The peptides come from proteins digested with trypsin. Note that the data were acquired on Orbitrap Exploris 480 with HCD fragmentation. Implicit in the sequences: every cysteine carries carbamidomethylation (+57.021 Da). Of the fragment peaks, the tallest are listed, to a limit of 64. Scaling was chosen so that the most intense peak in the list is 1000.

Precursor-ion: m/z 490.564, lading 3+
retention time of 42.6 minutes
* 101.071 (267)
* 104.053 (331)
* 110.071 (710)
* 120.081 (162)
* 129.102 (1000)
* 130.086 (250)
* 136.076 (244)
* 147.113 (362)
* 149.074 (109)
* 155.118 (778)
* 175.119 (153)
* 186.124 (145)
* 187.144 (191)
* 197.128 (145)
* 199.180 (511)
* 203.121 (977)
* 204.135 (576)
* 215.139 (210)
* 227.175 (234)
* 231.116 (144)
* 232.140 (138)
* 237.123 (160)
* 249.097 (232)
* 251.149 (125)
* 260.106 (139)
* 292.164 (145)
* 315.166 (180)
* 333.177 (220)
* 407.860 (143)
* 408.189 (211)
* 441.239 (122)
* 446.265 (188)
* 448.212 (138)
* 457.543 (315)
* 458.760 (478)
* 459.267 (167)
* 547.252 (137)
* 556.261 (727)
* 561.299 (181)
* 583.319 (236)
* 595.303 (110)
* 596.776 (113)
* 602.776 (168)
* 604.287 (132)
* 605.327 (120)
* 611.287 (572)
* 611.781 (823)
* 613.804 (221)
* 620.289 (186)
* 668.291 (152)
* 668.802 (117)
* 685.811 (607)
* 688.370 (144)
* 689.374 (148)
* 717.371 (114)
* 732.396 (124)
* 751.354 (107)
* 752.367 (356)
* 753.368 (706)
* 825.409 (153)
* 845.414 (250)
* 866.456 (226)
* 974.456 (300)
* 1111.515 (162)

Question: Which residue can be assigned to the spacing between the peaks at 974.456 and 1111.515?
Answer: The separation is 137.059, consistent with histidine (H) at residue mass 137.059.

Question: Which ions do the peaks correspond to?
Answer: 147.113: y1 +K | 204.135: y2 +G | 333.177: y3 +E | 446.265: y4 +L | 583.319: y5 +H | 292.164: y5(2+) | 845.414: y7 +FD | 974.456: y8 +E | 1111.515: y9 +H | 556.261: y9(2+) | 620.289: y10(2+) +Q | 685.811: y11(2+) +M | 457.543: y11(3+) | 231.116: b2 +VM | 129.102: y1-18 | 130.086: y1-17 | 186.124: y2-18 | 315.166: y3-18 | 547.252: y9-18(2+) | 611.287: y10-18(2+) | 611.781: y10-17(2+) | 203.121: a2 | 251.149: HL internal | 260.106: MQ internal | 101.071: immonium Q | 104.053: immonium M | 110.071: immonium H | 120.081: immonium F

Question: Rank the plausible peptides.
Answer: VMQHEFDHLEGK, 99%